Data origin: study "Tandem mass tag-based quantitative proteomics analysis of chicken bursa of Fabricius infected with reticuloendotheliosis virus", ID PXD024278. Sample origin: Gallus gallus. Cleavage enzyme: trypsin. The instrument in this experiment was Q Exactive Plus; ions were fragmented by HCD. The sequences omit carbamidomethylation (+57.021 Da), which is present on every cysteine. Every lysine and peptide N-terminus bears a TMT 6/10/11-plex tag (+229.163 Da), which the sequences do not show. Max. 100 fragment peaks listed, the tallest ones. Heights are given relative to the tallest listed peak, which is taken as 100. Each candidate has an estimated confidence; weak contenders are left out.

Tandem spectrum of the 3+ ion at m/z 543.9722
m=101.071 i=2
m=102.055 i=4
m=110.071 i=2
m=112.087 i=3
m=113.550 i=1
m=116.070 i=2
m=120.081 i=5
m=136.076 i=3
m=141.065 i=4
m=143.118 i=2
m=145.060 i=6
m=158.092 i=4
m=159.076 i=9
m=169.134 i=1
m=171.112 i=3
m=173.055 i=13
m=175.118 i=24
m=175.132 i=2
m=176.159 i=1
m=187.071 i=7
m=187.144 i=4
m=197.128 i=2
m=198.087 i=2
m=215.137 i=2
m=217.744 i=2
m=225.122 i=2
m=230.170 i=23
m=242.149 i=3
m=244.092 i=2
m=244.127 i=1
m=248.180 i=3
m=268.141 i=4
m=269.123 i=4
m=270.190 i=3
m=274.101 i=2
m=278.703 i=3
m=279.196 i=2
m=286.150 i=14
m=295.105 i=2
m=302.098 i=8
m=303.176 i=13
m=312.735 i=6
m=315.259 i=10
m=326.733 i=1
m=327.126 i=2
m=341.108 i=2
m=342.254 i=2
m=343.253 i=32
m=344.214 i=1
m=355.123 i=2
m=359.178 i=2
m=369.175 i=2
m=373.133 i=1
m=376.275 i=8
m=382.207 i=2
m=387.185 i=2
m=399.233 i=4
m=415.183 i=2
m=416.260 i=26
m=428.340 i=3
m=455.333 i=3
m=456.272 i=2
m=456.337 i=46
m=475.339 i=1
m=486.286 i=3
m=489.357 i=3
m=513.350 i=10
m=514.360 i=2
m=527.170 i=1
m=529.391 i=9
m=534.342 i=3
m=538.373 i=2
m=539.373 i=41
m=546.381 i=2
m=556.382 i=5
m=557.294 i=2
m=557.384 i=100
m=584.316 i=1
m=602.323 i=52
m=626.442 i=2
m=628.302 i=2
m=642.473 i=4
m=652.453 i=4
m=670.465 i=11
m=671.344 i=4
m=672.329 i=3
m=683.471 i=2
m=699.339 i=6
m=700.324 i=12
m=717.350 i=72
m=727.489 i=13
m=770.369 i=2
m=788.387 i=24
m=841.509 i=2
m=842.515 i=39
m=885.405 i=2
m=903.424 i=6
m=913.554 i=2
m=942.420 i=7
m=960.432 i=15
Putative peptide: LLTIGDAN(deam)GEIQR
Reliability: confident
Modifications: deamidation on N8 | Formula: C67[13C]4H121N18[15N]O24 | Theoretical neutral mass: 1628.8936 Da | Precursor error: +0.7 ppm | Backbone bonds with an ion: 11 of 12 | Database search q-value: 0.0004 | Organism: Gallus gallus | Measured neutral mass: 1628.895 Da
Labelled peaks: 101.071 -> imm(Q) | 102.055 -> imm(E) | 112.087 -> imm(R-NH3) | 143.118 -> internal-IG-CO | 145.060 -> internal-GD-CO | 158.092 -> y1-NH3 | 159.076 -> internal-DA-CO | 171.112 -> internal-IG | 173.055 -> internal-GD | 175.118 -> y1 | 187.071 -> internal-DA | 187.144 -> internal-LT-CO | 197.128 -> internal-LT-H2O | 215.137 -> internal-LT | 230.170 -> whole tag | 242.149 -> internal-IQ | 244.092 -> internal-GDA | 286.150 -> y2-NH3 | 302.098 -> internal-DAN(deam) | 303.176 -> y2 | 315.259 -> a1 | 343.253 -> b1 | 359.178 -> y6²⁺ | 373.133 -> internal-AN(deam)GE | 387.185 -> internal-TIGD | 399.233 -> y3-NH3 | 415.183 -> internal-N(deam)GEI | 416.260 -> y3 | 428.340 -> a2 | 456.337 -> b2 | 529.391 -> a3 | 539.373 -> b3-H2O | 557.384 -> b3 | 584.316 -> y5-H2O | 602.323 -> y5 | 642.473 -> a4 | 652.453 -> b4-H2O | 670.465 -> b4 | 699.339 -> y6-H2O | 700.324 -> y6-NH3 | 717.350 -> y6 | 727.489 -> b5 | 770.369 -> y7-H2O | 788.387 -> y7 | 842.515 -> b6 | 885.405 -> y8-H2O | 913.554 -> b7 | 942.420 -> y9-H2O | 960.432 -> y9